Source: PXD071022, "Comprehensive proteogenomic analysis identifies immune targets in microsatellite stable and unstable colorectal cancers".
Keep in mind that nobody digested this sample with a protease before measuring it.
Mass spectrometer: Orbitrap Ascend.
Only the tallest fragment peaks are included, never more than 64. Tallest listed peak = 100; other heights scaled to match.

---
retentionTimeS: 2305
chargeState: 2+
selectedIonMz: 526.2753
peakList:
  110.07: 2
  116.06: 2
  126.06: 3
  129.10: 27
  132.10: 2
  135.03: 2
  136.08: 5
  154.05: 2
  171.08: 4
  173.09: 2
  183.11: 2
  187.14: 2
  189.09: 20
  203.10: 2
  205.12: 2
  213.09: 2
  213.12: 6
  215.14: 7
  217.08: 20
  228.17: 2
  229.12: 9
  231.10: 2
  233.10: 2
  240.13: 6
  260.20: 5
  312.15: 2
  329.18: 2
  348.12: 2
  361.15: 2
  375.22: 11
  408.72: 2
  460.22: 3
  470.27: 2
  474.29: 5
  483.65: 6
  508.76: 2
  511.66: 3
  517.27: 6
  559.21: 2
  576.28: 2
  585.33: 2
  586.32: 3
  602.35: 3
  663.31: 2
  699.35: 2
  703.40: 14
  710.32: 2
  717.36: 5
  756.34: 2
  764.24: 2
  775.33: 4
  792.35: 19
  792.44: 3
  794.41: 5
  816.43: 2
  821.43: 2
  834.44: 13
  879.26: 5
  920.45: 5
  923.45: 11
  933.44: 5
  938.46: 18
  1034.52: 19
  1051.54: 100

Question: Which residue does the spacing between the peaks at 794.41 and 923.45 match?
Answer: The separation is 129.04, consistent with glutamate (E) at residue mass 129.04.

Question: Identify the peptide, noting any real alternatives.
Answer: KENGFSEKI
Certainty: 0.99

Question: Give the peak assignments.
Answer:
1051.54	precursor
792.35	b7
923.45	y8
517.27	precursor-H2O²⁺
240.13	b2-H2O
260.20	y2
920.45	b8
794.41	y7
775.33	b7-NH3
663.31	b6
576.28	b5
132.10	y1
Further peaks fit a co-eluting peptide: SEMTQVKEV [z=2] - b2 217.08, b3 348.12, y3 375.22, y4 474.29, y5 602.35, y6 703.40, y7 834.44, b8 933.44